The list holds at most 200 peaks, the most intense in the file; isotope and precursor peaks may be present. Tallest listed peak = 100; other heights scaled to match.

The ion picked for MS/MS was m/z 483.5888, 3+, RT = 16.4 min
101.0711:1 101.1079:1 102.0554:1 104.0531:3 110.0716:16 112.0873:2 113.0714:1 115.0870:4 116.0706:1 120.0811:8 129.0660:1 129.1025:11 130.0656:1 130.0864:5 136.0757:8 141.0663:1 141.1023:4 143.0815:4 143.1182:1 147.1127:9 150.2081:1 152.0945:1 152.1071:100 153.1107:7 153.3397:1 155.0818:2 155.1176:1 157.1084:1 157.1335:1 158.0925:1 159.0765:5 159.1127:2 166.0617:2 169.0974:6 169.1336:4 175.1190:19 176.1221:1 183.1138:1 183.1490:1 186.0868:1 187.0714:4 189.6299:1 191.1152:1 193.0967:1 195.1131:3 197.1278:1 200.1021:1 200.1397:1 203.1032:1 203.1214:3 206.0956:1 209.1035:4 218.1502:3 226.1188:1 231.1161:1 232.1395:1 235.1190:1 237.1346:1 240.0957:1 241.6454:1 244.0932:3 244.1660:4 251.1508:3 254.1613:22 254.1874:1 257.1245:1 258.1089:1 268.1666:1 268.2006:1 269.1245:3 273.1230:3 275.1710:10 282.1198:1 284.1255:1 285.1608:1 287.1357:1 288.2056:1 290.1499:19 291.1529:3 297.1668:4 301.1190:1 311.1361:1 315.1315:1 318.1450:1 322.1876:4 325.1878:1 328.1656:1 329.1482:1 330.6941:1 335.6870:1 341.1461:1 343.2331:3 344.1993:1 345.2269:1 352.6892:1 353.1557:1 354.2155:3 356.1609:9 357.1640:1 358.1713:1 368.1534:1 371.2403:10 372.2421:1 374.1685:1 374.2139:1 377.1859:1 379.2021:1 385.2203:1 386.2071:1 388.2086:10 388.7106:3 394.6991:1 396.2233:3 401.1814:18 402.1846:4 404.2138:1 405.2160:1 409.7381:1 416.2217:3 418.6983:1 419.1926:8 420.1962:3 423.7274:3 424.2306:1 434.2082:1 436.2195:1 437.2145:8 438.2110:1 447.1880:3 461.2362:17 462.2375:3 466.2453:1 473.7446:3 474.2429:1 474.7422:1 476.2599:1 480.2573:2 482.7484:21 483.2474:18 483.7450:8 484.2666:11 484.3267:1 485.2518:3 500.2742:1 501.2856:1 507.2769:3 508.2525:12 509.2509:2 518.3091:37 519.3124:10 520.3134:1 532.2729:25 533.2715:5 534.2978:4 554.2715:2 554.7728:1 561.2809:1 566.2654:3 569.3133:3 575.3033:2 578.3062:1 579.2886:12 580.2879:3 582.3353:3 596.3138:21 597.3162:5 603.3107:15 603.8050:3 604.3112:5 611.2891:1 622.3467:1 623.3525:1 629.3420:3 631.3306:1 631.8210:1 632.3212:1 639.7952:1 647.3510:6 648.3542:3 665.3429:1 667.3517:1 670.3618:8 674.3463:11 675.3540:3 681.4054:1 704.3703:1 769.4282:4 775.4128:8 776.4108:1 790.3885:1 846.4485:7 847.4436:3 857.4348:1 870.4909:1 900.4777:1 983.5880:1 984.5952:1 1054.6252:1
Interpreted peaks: y1 (147.1127); y2 (218.1502); y3 (275.1710); y4 (404.2138); y5 (461.2362); y6 (532.2729); y7 (603.3107); y8 (674.3463); y12 2+ (575.3033); b2 (187.0714); b4 (437.2145); b5 (508.2525); b6 (579.2886); b6 2+ (290.1499); b7 (775.4128); b7 2+ (388.2086); b8 (846.4485); b8 2+ (423.7274); y1-H2O (129.1025); y1-NH3 (130.0864); y2-H2O (200.1397); y4-H2O (386.2071); b6-H2O (561.2809); b7-H2O 2+ (379.2021); a2 (159.0765); a5 (480.2573); AAG internal (200.1021); AGE-H2O internal (240.0957); GEG internal (244.0932); AGE internal (258.1089); AGEG internal (315.1315); AIH internal (322.1876); AAGE internal (329.1482); HAAK[+68.0262] internal (476.2599); imm. K (101.1079); imm. E (102.0554); imm. H (110.0716); b7 2+ isotope (388.7106); b8 2+ isotope (424.2306); y5 isotope (462.2375); b5 isotope (509.2509); y6 isotope (533.2715); b6 isotope (580.2879); y7 isotope (604.3112); y8 isotope (675.3540); b7 isotope (776.4108)
Proposed peptide: DAIHAAK[+68.0262]AAAGEGAK
Estimated confidence: 0.99
Molecular formula: C62H101N19O21; Precursor mass error: +1.8 ppm; Matched intensity: 32%; Cleavages seen: 13 of 14; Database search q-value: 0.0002; Protein match: tRNA (guanine-N(1)-)-methyltransferase (trmD, P0A875); Position in protein: 69-83; Organism: Escherichia coli; Observed mass: 1447.745 Da; Residues the ladder does not order: D1-A2

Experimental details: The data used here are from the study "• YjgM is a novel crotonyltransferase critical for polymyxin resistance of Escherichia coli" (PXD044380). The sample was taken from Escherichia coli. Experimental condition: material: whole-cell protein; genotype: wild type; extract: crotonyl-lysine peptide enrichment. The sample was digested using trypsin. Measured on Q Exactive (HCD).